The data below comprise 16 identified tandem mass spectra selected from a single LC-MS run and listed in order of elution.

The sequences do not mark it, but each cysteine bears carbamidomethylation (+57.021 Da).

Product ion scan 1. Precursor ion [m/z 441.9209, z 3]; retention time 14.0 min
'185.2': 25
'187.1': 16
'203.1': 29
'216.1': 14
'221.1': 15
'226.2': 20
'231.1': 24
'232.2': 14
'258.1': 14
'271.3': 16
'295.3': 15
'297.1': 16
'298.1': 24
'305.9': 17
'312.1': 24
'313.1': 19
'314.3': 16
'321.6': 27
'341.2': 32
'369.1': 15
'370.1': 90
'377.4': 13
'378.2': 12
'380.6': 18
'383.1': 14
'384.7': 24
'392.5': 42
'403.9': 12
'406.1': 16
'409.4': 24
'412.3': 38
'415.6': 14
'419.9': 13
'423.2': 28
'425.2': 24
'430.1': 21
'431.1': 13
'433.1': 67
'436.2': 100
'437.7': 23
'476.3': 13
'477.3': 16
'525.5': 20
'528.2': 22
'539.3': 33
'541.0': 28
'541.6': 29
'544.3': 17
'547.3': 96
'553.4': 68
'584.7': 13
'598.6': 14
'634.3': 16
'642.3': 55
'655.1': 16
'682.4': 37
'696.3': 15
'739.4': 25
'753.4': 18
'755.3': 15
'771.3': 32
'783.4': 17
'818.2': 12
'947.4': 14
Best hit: RAIVLETTQHR
Confidence: 0.99
Mods: none; Molecular formula: C56H98N20O17; Neutral mass: 1322.741 Da
Assignments:
271.3: y4++
312.1: y2
321.6: y5++
341.2: b3
392.5: b7++
412.3: a4
423.2: y3-NH3 or b4-NH3
436.2: precursor-H2O+++
553.4: b5
642.3: y5
682.4: b6
771.3: y6
783.4: b7

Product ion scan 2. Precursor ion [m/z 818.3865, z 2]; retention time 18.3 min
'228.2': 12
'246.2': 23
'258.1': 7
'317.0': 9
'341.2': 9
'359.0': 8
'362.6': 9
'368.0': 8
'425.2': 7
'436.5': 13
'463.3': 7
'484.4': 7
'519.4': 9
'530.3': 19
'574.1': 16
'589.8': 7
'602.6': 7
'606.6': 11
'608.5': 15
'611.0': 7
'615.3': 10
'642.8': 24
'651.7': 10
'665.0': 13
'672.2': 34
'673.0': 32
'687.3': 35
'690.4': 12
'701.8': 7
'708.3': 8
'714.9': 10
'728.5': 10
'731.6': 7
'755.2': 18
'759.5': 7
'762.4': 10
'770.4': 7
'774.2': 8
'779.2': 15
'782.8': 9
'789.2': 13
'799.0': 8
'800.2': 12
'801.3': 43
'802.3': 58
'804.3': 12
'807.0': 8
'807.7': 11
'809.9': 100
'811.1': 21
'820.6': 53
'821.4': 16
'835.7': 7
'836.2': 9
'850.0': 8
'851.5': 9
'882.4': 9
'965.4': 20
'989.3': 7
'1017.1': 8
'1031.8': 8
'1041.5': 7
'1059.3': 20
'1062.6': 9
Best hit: RALSEDEPCSSSAVK
Confidence: 0.90
Mods: only the fixed ones; Molecular formula: C65H110N20O27S; Neutral mass: 1634.758 Da
Assignments:
228.2: b2 or y2-H2O
246.2: y2
317.0: y3
341.2: b3
672.2: b6
801.3: b7
1041.5: b9-NH3

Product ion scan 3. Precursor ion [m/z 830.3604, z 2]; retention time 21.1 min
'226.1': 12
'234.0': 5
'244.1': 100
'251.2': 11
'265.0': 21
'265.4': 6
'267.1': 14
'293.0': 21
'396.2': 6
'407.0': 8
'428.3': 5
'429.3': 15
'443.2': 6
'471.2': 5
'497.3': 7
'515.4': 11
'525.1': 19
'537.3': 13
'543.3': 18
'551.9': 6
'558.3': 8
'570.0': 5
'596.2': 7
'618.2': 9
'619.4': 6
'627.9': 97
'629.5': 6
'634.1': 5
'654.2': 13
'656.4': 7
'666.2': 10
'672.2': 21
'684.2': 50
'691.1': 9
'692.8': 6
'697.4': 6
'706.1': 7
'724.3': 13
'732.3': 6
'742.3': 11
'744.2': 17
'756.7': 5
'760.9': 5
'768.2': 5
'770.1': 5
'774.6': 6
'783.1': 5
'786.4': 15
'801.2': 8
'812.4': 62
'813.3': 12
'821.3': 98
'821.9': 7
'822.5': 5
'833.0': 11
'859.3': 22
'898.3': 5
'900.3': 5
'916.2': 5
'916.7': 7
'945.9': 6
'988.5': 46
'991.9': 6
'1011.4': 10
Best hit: EYLHEEDGEEGQPK
Confidence: 0.99
Mods: none; Molecular formula: C70H102N18O29; Neutral mass: 1658.706 Da
Assignments:
226.1: y2-H2O
244.1: y2
265.0: a2
293.0: b2
429.3: y4
525.1: b4-H2O
543.3: b4
558.3: y5
627.9: y11++
654.2: b5-H2O
672.2: b5
684.2: y12++
744.2: y7
783.1: b6-H2O
801.2: b6
821.3: precursor-H2O++
859.3: y8
898.3: b7-H2O
916.2: b7
988.5: y9

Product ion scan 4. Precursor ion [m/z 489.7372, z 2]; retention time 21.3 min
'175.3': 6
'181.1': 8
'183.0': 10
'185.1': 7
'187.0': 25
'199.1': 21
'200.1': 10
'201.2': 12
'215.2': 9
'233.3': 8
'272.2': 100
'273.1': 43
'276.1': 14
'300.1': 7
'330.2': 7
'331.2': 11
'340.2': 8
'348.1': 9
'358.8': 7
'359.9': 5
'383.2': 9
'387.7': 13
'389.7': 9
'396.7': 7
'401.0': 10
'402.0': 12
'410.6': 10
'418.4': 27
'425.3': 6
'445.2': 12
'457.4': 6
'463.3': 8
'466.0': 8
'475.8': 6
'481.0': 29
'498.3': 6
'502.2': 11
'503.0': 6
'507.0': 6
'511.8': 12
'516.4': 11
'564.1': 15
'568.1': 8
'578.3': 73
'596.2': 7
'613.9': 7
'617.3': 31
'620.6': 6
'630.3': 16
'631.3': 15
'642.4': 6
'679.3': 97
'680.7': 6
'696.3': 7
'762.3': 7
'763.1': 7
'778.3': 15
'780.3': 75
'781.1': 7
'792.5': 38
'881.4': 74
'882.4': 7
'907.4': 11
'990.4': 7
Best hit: ADLTCSGVR
Confidence: 0.99
Mods: only the fixed ones; Molecular formula: C38H67N13O15S; Neutral mass: 977.460 Da
Assignments:
175.3: y1
187.0: b2
272.2: a3
300.1: b3
331.2: y3
340.2: y6++
383.2: b4-H2O
396.7: y7++
418.4: y4
481.0: precursor-H2O++
578.3: y5
630.3: b6-H2O
679.3: y6
792.5: y7
907.4: y8

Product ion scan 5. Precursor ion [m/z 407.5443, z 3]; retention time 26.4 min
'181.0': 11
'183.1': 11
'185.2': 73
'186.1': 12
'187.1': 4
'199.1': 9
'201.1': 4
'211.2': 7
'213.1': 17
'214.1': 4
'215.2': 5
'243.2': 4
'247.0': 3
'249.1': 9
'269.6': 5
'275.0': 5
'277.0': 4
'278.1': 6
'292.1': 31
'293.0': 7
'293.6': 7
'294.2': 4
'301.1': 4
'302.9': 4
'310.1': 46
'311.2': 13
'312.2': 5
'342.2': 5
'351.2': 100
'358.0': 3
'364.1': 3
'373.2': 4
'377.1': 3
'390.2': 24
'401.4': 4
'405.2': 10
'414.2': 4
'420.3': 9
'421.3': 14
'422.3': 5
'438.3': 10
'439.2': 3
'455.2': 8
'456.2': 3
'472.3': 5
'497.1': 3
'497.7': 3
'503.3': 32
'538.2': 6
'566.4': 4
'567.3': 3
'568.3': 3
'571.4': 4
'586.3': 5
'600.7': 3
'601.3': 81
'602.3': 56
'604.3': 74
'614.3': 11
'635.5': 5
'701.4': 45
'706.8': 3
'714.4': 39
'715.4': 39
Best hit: KGDLTAEEVMK
Confidence: 0.95
Mods: none; Molecular formula: C51H89N13O19S; Neutral mass: 1219.611 Da
Assignments:
249.1: b5-H2O++
278.1: y2
301.1: b3
377.1: y3
586.3: b6
715.4: b7

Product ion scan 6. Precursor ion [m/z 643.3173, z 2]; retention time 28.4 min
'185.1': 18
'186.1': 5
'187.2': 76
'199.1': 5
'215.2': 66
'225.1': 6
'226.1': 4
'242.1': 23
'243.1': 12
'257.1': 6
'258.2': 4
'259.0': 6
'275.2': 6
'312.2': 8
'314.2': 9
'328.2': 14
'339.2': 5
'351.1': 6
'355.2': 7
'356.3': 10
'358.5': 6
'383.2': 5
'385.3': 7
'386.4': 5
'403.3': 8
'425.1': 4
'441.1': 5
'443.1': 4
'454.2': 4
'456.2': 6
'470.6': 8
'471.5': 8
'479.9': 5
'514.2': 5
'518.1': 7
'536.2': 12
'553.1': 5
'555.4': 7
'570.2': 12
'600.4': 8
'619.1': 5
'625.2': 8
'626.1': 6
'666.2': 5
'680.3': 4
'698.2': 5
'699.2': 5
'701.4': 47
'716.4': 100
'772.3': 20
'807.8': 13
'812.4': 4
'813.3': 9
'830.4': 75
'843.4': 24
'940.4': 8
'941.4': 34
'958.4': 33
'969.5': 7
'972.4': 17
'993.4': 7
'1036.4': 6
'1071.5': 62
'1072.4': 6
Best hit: ITLDCIMTYR
Confidence: 0.90
Mods: only the fixed ones; Molecular formula: C55H92N14O17S2; Neutral mass: 1284.620 Da
Assignments:
187.2: a2
215.2: b2
328.2: b3
479.9: y7++
536.2: y8++
570.2: y4
716.4: b6
843.4: y6
940.4: y7-H2O
941.4: y7-NH3
958.4: y7
1071.5: y8
1072.4: y8 M+1

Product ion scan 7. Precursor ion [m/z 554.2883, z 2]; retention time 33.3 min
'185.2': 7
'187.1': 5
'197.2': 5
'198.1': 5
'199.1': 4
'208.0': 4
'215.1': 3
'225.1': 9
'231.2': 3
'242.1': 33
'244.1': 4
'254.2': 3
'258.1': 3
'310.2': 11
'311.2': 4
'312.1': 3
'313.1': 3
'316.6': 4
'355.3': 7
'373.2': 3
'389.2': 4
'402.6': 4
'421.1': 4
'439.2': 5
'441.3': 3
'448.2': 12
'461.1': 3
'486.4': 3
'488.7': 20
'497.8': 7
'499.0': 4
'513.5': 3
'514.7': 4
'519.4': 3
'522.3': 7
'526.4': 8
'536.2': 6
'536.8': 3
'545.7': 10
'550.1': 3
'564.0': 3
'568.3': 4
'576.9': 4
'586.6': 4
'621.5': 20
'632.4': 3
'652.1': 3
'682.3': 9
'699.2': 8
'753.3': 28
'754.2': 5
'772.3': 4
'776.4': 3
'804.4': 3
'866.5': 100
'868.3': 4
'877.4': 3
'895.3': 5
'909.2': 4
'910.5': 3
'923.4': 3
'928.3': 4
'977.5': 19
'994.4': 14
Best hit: IQLANEEYK
Confidence: 0.99
Mods: none; Molecular formula: C49H78N12O17; Neutral mass: 1106.562 Da
Assignments:
225.1: b2-NH3
242.1: b2
310.2: y2
355.3: b3
439.2: y3
488.7: y8-H2O++
522.3: b5-H2O
568.3: y4
682.3: y5
753.3: y6
754.2: y6 M+1
866.5: y7
977.5: y8-NH3
994.4: y8

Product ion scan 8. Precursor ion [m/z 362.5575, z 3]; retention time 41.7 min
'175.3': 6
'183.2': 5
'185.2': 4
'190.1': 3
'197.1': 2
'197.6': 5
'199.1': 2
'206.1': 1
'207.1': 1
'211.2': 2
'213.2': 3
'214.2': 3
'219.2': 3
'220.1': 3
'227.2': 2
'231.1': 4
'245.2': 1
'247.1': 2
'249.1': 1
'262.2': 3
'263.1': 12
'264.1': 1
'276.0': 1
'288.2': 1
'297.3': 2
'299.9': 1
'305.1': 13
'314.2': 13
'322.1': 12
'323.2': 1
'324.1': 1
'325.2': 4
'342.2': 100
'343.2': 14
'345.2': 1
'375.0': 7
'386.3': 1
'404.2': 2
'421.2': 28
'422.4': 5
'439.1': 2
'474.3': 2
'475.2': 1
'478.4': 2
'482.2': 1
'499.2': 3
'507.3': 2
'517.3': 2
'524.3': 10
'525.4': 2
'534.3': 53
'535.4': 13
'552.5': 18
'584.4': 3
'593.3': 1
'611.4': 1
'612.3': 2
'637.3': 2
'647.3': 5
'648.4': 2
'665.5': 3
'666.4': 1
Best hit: RGQPLLVFR
Confidence: 0.99
Mods: none; Molecular formula: C50H84N16O11; Neutral mass: 1084.651 Da
Assignments:
197.1: b2-NH3
214.2: b2
305.1: y2-NH3
314.2: a3
322.1: y2
325.2: b3-NH3
342.2: b3
421.2: y3
422.4: y3 M+1
517.3: y4-NH3
524.3: a5
534.3: y4
535.4: y4 M+1
665.5: b6
666.4: b6 M+1

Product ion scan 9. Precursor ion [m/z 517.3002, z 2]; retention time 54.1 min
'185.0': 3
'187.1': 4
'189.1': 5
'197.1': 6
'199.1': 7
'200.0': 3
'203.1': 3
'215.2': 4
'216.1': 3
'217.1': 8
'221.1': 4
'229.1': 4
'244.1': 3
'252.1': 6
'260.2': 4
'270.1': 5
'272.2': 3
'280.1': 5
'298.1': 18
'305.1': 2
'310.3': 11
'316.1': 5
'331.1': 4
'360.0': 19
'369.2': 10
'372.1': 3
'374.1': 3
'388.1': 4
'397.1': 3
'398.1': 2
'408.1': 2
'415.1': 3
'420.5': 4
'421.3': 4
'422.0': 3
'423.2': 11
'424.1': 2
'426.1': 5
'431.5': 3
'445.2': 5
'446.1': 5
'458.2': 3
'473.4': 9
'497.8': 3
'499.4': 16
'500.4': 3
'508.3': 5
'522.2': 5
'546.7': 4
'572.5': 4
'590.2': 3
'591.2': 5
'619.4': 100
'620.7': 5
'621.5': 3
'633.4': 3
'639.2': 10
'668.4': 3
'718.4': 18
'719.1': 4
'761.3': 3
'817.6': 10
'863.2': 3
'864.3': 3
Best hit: ESVVPVYIK
Confidence: 0.99
Mods: none; Molecular formula: C49H80N10O14; Neutral mass: 1032.586 Da
Assignments:
189.1: a2
217.1: b2
260.2: y2
298.1: b3-H2O
310.3: y5++
316.1: b3
360.0: y6++
397.1: b4-H2O
415.1: b4
423.2: y3
424.1: y3 M+1
522.2: y4
619.4: y5
718.4: y6
817.6: y7

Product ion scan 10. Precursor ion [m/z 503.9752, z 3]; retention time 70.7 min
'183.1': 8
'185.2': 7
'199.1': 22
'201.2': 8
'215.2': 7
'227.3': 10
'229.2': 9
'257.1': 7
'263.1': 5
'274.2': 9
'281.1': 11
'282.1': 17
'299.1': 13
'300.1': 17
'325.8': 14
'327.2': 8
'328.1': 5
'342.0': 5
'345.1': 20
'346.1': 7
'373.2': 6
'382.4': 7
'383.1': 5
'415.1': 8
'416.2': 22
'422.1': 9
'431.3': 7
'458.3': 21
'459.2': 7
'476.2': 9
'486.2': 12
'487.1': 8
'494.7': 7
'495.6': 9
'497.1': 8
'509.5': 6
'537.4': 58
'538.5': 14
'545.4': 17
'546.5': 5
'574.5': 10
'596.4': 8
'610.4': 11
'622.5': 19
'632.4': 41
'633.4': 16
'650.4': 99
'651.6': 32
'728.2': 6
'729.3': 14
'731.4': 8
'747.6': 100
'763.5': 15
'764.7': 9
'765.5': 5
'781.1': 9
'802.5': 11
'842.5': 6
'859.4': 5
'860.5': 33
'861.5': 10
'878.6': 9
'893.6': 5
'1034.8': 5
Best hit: RLGPLLLDSSLAVR
Confidence: 0.99
Mods: none; Molecular formula: C67H120N20O19; Neutral mass: 1508.904 Da
Assignments:
257.1: y2-NH3
274.2: y2
325.8: b6++
327.2: b3
345.1: y3
382.4: b7++
458.3: y4
459.2: y4 M+1
537.4: b5
538.5: b5 M+1
545.4: y5
546.5: y5 M+1
574.5: b11-H2O++
610.4: b12-NH3++ or b12-H2O++
622.5: a6
632.4: y6
650.4: b6
747.6: y7
763.5: b7
764.7: b7 M+1
842.5: y8-H2O
860.5: y8
861.5: y8 M+1
878.6: b8

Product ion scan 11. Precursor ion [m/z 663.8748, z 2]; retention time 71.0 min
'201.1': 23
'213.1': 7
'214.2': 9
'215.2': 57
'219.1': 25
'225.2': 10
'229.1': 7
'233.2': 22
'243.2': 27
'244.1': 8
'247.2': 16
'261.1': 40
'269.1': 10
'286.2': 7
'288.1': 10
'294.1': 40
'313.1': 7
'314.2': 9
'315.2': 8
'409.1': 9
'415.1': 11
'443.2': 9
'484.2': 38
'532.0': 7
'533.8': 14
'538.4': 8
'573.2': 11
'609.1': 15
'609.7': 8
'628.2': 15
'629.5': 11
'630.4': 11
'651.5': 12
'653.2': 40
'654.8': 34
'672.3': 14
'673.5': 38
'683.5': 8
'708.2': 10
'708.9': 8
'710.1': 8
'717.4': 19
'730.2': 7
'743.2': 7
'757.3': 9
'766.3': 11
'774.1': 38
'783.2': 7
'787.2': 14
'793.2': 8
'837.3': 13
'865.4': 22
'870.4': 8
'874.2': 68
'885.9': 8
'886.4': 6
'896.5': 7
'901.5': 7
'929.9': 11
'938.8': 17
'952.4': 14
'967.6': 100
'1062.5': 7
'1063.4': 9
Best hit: FLVPLEQEPVR
Confidence: 0.95
Mods: none; Molecular formula: C62H99N15O17; Neutral mass: 1325.735 Da
Assignments:
233.2: a2
243.2: b2-H2O
261.1: b2
484.2: y8++
533.8: y9++
628.2: y5
654.8: precursor-H2O++
757.3: y6
870.4: y7
967.6: y8

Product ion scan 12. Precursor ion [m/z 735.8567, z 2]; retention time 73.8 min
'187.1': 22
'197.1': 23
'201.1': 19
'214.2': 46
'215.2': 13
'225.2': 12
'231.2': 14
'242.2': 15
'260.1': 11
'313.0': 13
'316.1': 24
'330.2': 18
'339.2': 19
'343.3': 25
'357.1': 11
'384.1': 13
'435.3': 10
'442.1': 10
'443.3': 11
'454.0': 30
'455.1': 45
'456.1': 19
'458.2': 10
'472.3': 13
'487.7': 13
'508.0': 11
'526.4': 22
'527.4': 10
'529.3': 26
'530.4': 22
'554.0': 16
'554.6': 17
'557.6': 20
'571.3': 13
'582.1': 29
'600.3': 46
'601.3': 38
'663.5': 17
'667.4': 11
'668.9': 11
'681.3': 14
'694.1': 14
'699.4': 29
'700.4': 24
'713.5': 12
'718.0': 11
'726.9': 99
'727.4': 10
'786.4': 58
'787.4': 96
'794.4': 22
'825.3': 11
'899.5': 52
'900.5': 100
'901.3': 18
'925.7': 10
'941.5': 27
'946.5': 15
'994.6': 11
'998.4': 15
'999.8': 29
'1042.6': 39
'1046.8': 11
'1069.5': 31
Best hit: GDSAAQFLVFCQK
Confidence: 0.99
Mods: only the fixed ones; Molecular formula: C65H99N17O20S; Neutral mass: 1469.699 Da
Assignments:
260.1: b3
313.0: b4-H2O
384.1: b5-H2O
435.3: y3
681.3: y5
726.9: precursor-H2O++
794.4: y6
941.5: y7
1069.5: y8

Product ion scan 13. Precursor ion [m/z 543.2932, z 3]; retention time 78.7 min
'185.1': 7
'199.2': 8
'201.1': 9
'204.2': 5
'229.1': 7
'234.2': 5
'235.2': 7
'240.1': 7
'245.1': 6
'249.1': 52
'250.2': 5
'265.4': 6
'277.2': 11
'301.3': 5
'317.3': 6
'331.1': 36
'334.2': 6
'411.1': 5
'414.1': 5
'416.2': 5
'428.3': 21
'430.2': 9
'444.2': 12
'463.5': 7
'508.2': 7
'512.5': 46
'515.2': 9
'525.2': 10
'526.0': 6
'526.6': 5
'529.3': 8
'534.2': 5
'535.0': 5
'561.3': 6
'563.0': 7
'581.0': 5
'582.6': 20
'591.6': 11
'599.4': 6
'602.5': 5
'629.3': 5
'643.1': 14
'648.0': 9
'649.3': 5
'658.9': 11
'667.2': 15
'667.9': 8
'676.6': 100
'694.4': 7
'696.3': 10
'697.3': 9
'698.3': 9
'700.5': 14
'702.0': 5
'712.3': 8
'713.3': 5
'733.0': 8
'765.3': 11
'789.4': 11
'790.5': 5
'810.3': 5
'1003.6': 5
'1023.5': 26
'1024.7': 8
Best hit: YLGLGTPHLDLCLR
Confidence: 0.99
Mods: only the fixed ones; Molecular formula: C73H118N20O20S; Neutral mass: 1626.858 Da
Assignments:
249.1: a2
277.2: b2
334.2: b3
512.5: y8++
561.3: y4
563.0: y9++
591.6: y10++
648.0: y11++
676.6: y12++ or y5
733.0: y13++
789.4: y6
790.5: y6 M+1
1023.5: y8
1024.7: y8 M+1

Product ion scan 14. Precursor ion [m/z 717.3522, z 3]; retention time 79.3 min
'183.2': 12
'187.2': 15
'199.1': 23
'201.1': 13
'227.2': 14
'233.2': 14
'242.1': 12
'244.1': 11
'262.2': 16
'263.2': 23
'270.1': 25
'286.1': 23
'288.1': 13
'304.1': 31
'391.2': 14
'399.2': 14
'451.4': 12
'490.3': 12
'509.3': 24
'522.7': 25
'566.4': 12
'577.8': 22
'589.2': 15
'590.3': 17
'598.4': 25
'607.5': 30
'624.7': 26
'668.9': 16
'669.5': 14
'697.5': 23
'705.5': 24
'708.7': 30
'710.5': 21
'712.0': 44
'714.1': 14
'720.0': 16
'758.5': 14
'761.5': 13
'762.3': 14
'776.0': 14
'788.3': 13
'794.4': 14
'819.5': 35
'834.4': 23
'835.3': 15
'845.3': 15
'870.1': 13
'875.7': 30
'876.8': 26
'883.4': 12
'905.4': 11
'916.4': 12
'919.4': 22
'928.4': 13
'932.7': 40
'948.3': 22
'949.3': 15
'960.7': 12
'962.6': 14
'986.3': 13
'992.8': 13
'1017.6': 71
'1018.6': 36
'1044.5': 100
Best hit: LITDHHWNNAGDLM(ox)DLIR
Confidence: 0.85
Also possible: other [0.15]
Mods: oxidation on M14; Molecular formula: C93H144N28O29S; Neutral mass: 2149.035 Da
Assignments:
199.1: a2
227.2: b2
270.1: y2-H2O
288.1: y2
509.3: b8++
566.4: b9++
875.7: b15++
948.3: y8
949.3: y8 M+1
962.6: y16++
1017.6: b8
1018.6: b8 M+1

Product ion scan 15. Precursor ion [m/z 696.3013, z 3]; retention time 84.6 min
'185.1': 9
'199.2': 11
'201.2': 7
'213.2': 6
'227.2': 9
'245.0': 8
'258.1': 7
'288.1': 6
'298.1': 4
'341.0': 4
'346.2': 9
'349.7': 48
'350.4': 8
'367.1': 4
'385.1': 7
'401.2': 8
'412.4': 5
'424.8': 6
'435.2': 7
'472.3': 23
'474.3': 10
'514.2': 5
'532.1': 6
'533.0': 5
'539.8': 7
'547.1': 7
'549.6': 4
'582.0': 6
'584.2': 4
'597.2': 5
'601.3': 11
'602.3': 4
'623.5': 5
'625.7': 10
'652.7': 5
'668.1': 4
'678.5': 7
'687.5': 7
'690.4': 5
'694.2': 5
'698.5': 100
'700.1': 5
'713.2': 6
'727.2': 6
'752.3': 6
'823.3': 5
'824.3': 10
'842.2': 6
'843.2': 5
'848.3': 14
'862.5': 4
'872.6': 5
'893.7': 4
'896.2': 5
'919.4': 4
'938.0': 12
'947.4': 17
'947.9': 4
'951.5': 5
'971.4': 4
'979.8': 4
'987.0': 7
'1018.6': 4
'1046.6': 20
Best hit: EDGTFYEFGDDIPEAPER
Confidence: 0.99
Mods: none; Molecular formula: C92H127N21O35; Neutral mass: 2085.882 Da
Assignments:
227.2: b2-H2O
245.0: b2
349.7: y6++
401.2: y3
472.3: y4
601.3: y5
602.3: y5 M+1
623.5: y11++
698.5: y6
713.2: b6
824.3: b7-H2O
1046.6: b9

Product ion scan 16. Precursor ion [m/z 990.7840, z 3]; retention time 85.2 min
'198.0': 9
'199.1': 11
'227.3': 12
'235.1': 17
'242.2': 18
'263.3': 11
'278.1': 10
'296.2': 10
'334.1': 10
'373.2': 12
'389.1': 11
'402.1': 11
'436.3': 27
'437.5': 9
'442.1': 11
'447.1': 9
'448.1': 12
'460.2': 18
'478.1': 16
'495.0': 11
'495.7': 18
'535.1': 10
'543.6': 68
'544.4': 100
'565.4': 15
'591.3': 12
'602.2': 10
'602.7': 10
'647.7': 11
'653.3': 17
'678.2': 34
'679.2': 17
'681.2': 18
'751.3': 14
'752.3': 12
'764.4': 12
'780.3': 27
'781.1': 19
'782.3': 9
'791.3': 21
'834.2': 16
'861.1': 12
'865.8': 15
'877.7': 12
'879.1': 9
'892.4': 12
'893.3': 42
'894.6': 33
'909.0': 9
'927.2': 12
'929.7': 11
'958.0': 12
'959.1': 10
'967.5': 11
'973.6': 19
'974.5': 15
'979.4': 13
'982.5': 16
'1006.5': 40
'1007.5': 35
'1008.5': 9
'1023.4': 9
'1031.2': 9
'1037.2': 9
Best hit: NEDHGQVLLQCLCDSDPPTLLETCR
Confidence: 0.99
Mods: only the fixed ones; Molecular formula: C121H196N36O45S3; Neutral mass: 2969.330 Da
Assignments:
436.3: y3
478.1: b4-H2O
535.1: b5-H2O
543.6: y9++
565.4: y4
647.7: b11++
678.2: y5
679.2: y5 M+1
681.2: b6
780.3: b7
791.3: y6
892.4: y7
893.3: b8
1006.5: b9

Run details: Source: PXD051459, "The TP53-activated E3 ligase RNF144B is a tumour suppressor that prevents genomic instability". Sample organism: Mus musculus. Recorded for this sample: material: oncogene-expressing (E1A, HRas G12V) mouse embryonic fibroblasts; genotype: Rnf144b knockdown (shRNA); medium: DMEM with 10% FBS. Proteins were cut into peptides with trypsin. The instrument was Orbitrap Eclipse, and the fragmentation method was HCD. Fragment masses are of low resolution, good to about 0.5 m/z.